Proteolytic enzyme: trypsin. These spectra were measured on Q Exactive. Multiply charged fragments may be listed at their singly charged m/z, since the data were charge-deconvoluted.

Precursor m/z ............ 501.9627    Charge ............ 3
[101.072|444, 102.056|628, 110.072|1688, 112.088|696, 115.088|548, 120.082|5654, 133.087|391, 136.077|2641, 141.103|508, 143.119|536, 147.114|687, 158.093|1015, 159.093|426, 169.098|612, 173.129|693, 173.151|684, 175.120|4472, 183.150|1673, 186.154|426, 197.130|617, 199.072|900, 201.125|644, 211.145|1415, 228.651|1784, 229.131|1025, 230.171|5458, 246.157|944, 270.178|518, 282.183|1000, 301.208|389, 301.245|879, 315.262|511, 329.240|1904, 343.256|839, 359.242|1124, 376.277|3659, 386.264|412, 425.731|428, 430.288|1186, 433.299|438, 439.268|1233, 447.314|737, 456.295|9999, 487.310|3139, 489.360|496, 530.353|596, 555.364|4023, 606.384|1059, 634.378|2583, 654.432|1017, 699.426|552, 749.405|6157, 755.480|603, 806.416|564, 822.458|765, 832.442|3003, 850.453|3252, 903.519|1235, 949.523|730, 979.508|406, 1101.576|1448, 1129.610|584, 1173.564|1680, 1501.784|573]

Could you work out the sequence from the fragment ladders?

The precursor appears at m/z 501.9627 with charge 3+; its neutral mass is 1502.866 Da.

y series, C-terminal end first, starting from the mass of water plus a proton (19.018):
y1 175.120: +156.102 = R
y2 246.157: +71.037 = A
y3 359.242: +113.085 = L/I
y4 456.295: +97.053 = P
y5 555.364: +99.069 = V
y6 654.432: +99.068 = V
y7 755.480: +101.048 = T
Between the last y ion and the whole peptide (MH+): 748.39 = residues left unassigned

b series (read from the N-terminus; start 1.007, a proton):
b1 329.240: +328.233 = V with the terminal +229.16
b2 430.288: +101.048 = T
b3 487.310: +57.022 = G
b4 634.378: +147.068 = F
b5 749.405: +115.027 = D
b6 850.453: +101.048 = T
b7 949.523: +99.070 = V

Result: [TMT6plex]-VTGFDTVVPLAR, 1502.866 Da (calculated). Telling L from I takes more than these masses.

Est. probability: 99%
Annotation:
- 112.088: imm(R-NH3)
- 120.082: imm(F)
- 158.093: y1-NH3
- 173.129: int TV-CO
- 175.120: y1
- 183.150: int PL-CO
- 197.130: int VP
- 201.125: int TV
- 211.145: int PL
- 228.651: y4(2+)
- 229.131: y2-NH3
- 230.171: whole tag
- 246.157: y2
- 282.183: int PLA
- 301.245: a1
- 329.240: b1
- 359.242: y3
- 430.288: b2
- 439.268: y4-NH3
- 456.295: y4
- 487.310: b3
- 555.364: y5
- 606.384: a4
- 634.378: b4
- 654.432: y6
- 749.405: b5
- 755.480: y7
- 822.458: a6
- 832.442: b6-H2O
- 850.453: b6
- 949.523: b7